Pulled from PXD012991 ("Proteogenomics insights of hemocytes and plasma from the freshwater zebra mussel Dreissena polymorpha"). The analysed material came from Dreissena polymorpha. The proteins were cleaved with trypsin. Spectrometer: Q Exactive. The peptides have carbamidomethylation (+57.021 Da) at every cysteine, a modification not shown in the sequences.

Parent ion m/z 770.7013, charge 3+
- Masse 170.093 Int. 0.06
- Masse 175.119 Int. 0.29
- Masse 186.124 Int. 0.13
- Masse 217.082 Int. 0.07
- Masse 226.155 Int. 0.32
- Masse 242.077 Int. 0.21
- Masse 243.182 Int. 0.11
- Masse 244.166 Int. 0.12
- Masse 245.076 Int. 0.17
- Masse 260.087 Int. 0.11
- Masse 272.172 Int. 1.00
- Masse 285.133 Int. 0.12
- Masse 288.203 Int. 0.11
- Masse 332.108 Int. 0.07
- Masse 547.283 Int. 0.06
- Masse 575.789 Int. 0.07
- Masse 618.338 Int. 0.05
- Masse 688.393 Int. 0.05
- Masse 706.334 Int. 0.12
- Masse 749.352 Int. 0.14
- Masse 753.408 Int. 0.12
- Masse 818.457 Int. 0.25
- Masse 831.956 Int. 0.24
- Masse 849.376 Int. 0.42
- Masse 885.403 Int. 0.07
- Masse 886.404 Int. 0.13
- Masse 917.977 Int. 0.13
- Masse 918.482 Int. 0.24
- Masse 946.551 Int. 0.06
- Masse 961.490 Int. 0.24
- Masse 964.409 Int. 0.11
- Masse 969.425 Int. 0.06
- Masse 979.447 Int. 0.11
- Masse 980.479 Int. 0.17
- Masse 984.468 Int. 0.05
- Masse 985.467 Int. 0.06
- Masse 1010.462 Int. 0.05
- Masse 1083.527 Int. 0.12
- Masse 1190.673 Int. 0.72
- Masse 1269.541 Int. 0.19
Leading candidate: GSDESGDGTEGKPFKTVIQAMR
Confidence in the match: probable, 90%
Chemical formula: C96H156N28O36S
Precursor mass error: -5.9 ppm
Explained intensity: 40%
Bond coverage: 11 of 21
Order taken from the database: G1-S2, G6-D7, G8-E10, G11-K12, P13-F14, T16-V17, I18-M21
Fragment annotation:
y1 +R 175.119
y5 618.338
y7 +TV 818.457
y8 +K 946.551
y10 +PF 1190.673
y12^2 +GK 688.393
y15^2 +GTE 831.956
y17^2 +GD 917.977
y18^2 +S 961.490
y20^2 +DE 1083.527
b3 +GSD 260.087
b3-H2O 242.077
int(SDE) 332.108
y17^2 M+1 918.482